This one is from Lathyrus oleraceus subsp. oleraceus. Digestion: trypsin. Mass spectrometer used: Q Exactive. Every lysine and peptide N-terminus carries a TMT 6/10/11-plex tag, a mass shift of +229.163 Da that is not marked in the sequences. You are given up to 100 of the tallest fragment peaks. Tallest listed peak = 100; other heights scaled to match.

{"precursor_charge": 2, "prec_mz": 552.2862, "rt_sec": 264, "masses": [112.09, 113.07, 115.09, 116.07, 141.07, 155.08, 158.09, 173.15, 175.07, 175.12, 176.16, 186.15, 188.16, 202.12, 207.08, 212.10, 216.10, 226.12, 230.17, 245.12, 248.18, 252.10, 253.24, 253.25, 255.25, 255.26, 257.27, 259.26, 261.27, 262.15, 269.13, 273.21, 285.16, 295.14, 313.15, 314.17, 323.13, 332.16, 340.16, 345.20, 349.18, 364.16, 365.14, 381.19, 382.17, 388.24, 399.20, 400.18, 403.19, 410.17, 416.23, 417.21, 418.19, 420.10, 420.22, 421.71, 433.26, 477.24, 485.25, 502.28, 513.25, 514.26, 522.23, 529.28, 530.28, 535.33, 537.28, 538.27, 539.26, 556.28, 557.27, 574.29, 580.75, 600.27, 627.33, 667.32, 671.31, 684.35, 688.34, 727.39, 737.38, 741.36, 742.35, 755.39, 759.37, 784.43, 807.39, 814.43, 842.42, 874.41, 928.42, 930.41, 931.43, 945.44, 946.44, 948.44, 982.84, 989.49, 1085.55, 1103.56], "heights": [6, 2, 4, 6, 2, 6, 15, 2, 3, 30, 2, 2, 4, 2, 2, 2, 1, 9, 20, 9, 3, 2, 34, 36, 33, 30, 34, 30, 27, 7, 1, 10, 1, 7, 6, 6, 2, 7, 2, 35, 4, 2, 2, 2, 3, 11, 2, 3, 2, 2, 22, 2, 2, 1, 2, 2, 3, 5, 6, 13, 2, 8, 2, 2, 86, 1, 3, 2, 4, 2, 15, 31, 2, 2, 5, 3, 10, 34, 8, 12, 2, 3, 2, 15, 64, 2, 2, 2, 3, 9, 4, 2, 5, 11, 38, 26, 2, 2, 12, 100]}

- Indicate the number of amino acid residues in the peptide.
  The peptide is 9 residues long.

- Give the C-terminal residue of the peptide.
  Arginine, R.

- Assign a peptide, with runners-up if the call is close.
  DANPGASSR (very high, 99%)

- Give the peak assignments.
  175.12 is y1, 262.15 is y2, 349.18 is y3, 420.22 is y4, 477.24 is y5, 574.29 is y6, 688.34 is y7, 759.37 is y8, 345.20 is b1, 416.23 is b2, 530.28 is b3, 627.33 is b4, 684.35 is b5, 755.39 is b6, 842.42 is b7, 158.09 is y1-NH3, 245.12 is y2-NH3, 332.16 is y3-NH3, 403.19 is y4-NH3, 556.28 is y6-H2O, 557.27 is y6-NH3, 671.31 is y7-NH3, 741.36 is y8-H2O, 742.35 is y8-NH3, 513.25 is b3-NH3, 667.32 is b5-NH3, 737.38 is b6-H2O, 388.24 is a2, 502.28 is a3, 727.39 is a6, 814.43 is a7, 1103.56 is prec, 155.08 is int PG, 175.07 is int SS, 212.10 is int NP, 216.10 is int GAS, 226.12 is int PGA, 269.13 is int NPG, 313.15 is int PGAS, 340.16 is int ANPG, 400.18 is int PGASS, 112.09 is Imm-R-NH3, 230.17 is cleaved tag

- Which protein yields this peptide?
  RRM domain-containing protein (KIW84_063745, A0A9D4WCF7, Pisum sativum), residues 191 to 199.

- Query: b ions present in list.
  b1, b2, b3, b4, b5, b6 and b7.

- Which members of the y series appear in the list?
  y1, y2, y3, y4, y5, y6, y7 and y8.